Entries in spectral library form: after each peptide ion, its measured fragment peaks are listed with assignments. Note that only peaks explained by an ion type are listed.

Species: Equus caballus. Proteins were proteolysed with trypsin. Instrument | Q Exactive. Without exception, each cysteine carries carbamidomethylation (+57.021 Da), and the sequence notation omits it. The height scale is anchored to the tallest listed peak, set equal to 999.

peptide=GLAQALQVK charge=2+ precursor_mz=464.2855
101.071|125 "Imm-Q"
129.102|999 "y1-H2O"
130.086|320 "y1-NH3"
143.118|764 "a2"
147.112|480 "y1"
171.112|368 "b2"
242.149|165 "b3"
246.180|132 "y2"
271.139|107 "int(AQA)"
313.186|156 "int(LAQ)"
357.212|68 "y3-NH3"
374.238|65 "y3"
487.324|74 "y4"
558.360|123 "y5"
669.393|71 "y6-NH3"
757.458|87 "y7"
P(correct): 0.99

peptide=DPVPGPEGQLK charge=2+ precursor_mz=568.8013
127.086|129 "int(PG-CO)"
129.102|315 "y1-H2O"
130.086|130 "y1-NH3"
147.112|212 "y1"
155.081|272 "int(PG)"
185.092|697 "a2"
213.087|999 "b2"
227.102|134 "int(PE)"
284.124|136 "int(GPE)"
294.145|126 "b3-H2O"
312.155|240 "b3"
336.189|110 "y6++"
381.176|155 "int(PGPE)"
412.181|101 "int(PEGQ)"
413.226|254 "y8++"
445.276|258 "y4"
566.255|224 "int(PGPEGQ)"
671.371|287 "y6"
728.392|416 "y7"
825.444|994 "y8"
P(correct): 0.99

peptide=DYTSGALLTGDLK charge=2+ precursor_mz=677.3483
129.102|211 "y1-H2O"
130.086|89 "y1-NH3"
136.076|350 "Imm-Y"
147.113|168 "y1"
215.139|39 "int(LT)"
216.098|72 "int(SGA)"
228.097|67 "int(TSG-H2O)"
242.149|69 "int(GAL)"
246.108|31 "int(TSG)"
251.102|999 "a2"
260.197|213 "y2"
274.103|105 "int(TGD)"
279.097|145 "b2"
329.181|42 "int(SGAL)"
362.134|96 "b3-H2O"
375.223|43 "y3"
380.145|39 "b3"
387.187|82 "int(LTGD)"
432.245|121 "y4"
533.292|216 "y5"
646.376|136 "y6"
759.459|80 "y7"
830.497|33 "y8"
887.518|93 "y9"
974.550|100 "y10"
1075.598|60 "y11"
P(correct): 0.99

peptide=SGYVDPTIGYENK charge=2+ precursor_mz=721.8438
129.102|56 "y1-H2O"
130.086|12 "y1-NH3"
136.075|999 "Imm-Y"
145.061|22 "b2"
147.112|21 "y1"
171.112|19 "int(IG)"
181.097|39 "int(PT-H2O)"
193.097|46 "int(GY-CO)"
199.107|35 "int(PT)"
221.092|49 "int(GY)"
235.144|64 "int(YV-CO)"
244.128|22 "y2-NH3"
261.155|76 "y2"
263.139|17 "int(YV)"
293.112|13 "int(YE)"
296.123|36 "int(DPT-H2O)"
308.123|171 "b3"
314.134|23 "int(DPT)"
350.134|14 "int(GYE)"
369.213|12 "int(PTIG)"
372.187|38 "y3-H2O"
378.165|20 "int(YVD)"
390.197|31 "y3"
553.260|23 "y4"
610.282|99 "y5"
661.318|14 "int(PTIGYE)"
824.413|25 "y7"
904.444|12 "y8-NH3"
921.465|128 "y8"
1036.491|33 "y9"
1135.561|14 "y10"
P(correct): 0.99